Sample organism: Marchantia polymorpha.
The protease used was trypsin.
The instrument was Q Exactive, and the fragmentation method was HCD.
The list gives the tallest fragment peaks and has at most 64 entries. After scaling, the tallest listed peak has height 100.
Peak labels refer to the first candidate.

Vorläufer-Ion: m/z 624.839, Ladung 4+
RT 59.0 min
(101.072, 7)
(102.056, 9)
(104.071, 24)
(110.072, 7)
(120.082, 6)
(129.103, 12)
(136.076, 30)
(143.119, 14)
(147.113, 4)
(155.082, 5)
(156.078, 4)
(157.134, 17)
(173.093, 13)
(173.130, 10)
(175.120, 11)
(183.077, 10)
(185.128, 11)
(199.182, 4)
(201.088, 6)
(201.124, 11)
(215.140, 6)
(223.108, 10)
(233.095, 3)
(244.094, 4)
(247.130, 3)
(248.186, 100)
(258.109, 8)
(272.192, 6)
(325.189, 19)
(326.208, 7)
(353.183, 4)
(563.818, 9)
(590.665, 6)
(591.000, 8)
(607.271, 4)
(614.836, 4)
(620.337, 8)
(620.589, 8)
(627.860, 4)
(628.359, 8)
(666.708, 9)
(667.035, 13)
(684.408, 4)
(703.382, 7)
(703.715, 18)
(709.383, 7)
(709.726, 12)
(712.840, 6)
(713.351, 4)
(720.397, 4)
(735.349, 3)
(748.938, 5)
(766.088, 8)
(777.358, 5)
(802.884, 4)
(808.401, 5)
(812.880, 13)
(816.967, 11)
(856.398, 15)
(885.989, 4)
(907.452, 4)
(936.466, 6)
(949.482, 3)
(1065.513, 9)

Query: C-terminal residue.
Arginine [R].

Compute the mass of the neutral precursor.
Computed: 2495.327 Da. Method: (m/z − 1.00728) × 4.

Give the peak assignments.
immonium Q (101.072), a1 (102.056), immonium H (110.072), a2 (173.093), y1 (175.120), b2-H2O (183.077), b2 (201.088), b3 (258.109), y4++ (272.192), b4-H2O (353.183), y9++ (563.818), y14+++ (590.665), y14+++ isotope (591.000), precursor-H2O++++ (620.337), precursor-NH3++++ (620.589), y10++ (627.860), y15+++ (628.359), y16+++ (666.708), y11++ (684.408), y17+++ (709.383), y19+++ (766.088), y13++ (816.967)

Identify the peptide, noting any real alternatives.
EAGIQDIHHQIKPEEVELVRR, 0.99

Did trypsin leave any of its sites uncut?
1: after R20.

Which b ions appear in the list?
b2 and b3.

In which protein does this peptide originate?
Elongator complex protein 3 (AXG93_3309s1260, A0A176W4J5), residues 432 to 452.

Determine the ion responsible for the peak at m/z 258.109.
m/z 258.109 is b3: the first 3 residues (EAG), charge 1+.